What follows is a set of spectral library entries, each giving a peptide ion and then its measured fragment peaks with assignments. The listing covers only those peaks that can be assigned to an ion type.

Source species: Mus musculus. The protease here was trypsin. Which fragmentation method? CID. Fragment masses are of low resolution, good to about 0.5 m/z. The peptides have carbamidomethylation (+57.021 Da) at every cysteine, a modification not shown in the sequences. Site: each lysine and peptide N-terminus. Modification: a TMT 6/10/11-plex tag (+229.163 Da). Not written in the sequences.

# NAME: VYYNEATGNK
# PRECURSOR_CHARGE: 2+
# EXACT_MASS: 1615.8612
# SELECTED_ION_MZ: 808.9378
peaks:
(301.33, 9) (a1)
(329.26, 21) (b1)
(376.29, 10) (y1)
(490.35, 6) (y2)
(492.30, 20) (b2)
(547.26, 20) (y3)
(648.26, 20) (y4)
(655.38, 19) (b3)
(702.24, 5) (y5-NH3)
(719.30, 36) (y5)
(769.32, 13) (b4)
(800.21, 100) (precursor-H2O²⁺)
(830.29, 6) (y6-H2O)
(848.32, 12) (y6)
(898.30, 32) (b5)
(962.43, 24) (y7)
(969.50, 21) (b6)
(1070.58, 19) (b7)
(1125.60, 34) (y8)
(1241.48, 11) (b9)
(1242.53, 6) (b9+i)
(1288.70, 60) (y9)
Certainty: 0.99

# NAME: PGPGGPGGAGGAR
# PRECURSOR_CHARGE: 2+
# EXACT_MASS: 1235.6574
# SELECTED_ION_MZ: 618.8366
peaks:
(384.13, 38) (b2)
(538.11, 12) (b4)
(595.14, 23) (b5)
(595.98, 10) (b5+i)
(609.75, 100) (precursor-H2O²⁺)
(642.20, 10) (y8)
(699.06, 17) (y9)
(749.12, 10) (b7)
(853.09, 49) (y11)
(854.16, 7) (y11+i)
(877.19, 21) (b9)
(910.21, 24) (y12)
(934.28, 13) (b10)
(991.26, 10) (b11)
(1062.22, 29) (b12)
Certainty: 0.99